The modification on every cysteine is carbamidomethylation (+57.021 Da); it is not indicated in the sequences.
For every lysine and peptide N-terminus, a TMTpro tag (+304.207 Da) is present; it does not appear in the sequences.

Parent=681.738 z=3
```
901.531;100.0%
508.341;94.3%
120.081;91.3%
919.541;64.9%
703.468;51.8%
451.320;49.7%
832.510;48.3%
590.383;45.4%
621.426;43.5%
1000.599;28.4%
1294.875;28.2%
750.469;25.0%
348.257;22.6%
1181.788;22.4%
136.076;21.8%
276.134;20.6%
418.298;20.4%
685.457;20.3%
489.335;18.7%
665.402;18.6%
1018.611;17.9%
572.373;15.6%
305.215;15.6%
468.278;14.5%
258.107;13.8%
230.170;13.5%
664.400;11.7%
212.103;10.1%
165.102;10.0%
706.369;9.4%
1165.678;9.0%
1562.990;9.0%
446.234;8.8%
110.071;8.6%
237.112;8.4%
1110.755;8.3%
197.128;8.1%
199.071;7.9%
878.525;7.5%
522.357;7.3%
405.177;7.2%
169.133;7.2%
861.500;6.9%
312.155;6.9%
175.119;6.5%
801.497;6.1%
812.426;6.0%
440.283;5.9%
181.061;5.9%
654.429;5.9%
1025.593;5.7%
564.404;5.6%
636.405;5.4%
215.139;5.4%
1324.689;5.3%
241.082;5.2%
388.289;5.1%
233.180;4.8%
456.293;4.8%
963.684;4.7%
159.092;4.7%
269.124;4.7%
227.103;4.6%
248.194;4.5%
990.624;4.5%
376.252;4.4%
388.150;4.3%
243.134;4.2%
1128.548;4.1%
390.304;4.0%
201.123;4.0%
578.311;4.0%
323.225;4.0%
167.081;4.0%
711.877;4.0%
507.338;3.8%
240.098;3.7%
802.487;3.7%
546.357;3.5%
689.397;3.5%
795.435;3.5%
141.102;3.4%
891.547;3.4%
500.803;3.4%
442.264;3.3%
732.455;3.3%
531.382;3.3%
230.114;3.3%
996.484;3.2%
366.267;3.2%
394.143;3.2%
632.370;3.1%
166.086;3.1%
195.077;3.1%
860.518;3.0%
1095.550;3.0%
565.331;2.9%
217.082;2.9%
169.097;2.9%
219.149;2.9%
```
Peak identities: 451.320 = y1; 508.341 = y2; 621.426 = y3; 750.469 = y4; 878.525 = y5; 1025.593 = y6; 418.298 = b1; 489.335 = b2; 590.383 = b3; 703.468 = b4; 832.510 = b5; 919.541 = b6; 1018.611 = b7; 1165.678 = b8; 732.455 = y4-H2O; 860.518 = y5-H2O; 861.500 = y5-NH3; 572.373 = b3-H2O; 685.457 = b4-H2O; 901.531 = b6-H2O; 1000.599 = b7-H2O; 390.304 = a1; 891.547 = a6; 197.128 = TL-H2O internal; 199.071 = ES-H2O internal; 215.139 = TL internal; 217.082 = ES internal; 230.114 = QE-CO internal; 240.098 = QE-H2O internal; 243.134 = LE internal; 258.107 = QE internal; 276.134 = FQ internal; 405.177 = FQE internal; 120.081 = immonium F; 305.215 = tag ion
Sequence: LATLESVFQELGK (very high, 99%)
Chemical formula: C81[13C]14H157N17[15N]4O27
Backbone bonds with an ion: 12 of 12
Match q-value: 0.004
Neutral mass: 2042.192 Da
Peptide ends: one end was not made by the enzyme

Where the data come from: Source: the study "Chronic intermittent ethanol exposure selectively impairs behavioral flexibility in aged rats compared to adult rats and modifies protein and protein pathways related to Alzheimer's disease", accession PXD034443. Species of origin: Rattus norvegicus. Enzyme used for proteolysis: trypsin. These spectra were measured on Q Exactive HF.